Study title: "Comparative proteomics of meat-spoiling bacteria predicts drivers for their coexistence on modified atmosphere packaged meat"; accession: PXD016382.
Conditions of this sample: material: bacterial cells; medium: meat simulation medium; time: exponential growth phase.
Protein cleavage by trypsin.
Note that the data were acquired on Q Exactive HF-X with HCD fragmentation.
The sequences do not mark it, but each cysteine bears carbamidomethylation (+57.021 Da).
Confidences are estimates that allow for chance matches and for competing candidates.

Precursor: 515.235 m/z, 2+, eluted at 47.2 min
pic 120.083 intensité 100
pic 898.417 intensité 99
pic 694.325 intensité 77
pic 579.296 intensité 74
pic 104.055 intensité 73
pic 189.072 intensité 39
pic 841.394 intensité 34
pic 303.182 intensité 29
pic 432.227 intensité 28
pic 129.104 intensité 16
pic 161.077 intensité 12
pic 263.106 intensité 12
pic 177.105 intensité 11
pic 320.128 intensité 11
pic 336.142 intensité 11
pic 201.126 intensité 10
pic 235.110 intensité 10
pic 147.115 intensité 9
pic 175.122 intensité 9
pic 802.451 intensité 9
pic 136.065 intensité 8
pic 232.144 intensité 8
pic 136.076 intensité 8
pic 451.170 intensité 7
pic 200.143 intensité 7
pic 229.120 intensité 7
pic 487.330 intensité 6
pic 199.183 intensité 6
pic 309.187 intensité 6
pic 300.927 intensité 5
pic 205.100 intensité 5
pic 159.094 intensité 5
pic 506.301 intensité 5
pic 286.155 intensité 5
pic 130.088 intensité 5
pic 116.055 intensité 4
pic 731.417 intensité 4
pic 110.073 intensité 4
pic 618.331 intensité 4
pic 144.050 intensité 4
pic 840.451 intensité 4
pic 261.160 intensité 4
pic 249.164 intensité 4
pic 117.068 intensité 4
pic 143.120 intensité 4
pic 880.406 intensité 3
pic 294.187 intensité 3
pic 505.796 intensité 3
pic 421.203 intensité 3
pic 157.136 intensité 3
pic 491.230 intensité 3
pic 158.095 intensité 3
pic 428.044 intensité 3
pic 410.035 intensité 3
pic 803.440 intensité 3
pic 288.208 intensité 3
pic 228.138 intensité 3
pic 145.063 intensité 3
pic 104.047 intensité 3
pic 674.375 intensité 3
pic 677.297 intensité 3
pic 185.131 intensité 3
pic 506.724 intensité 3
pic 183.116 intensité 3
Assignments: 104.06: M immonium, 120.08: F immonium, 158.10: y1-NH3, 161.08: a2, 175.12: y1, 177.11: int(GF-CO), 189.07: b2, 205.10: int(GF), 232.14: y2, 235.11: int(FD-CO), 263.11: int(FD), 286.16: y3-NH3, 303.18: y3, 320.13: int(GFD), 336.14: b3, 421.20: y7++, 432.23: y4, 451.17: b4, 506.72: parent-NH3++, 579.30: y5, 677.30: y6-NH3, 694.33: y6, 841.39: y7, 880.41: y8-H2O, 898.42: y8
First choice: MGFDFEAGR
Assignment confidence: 0.99
Calculated mass: 1028.4386 Da; Share of listed intensity explained: 78%; Cleavages seen: 8 of 8; Order not shown by the fragments: none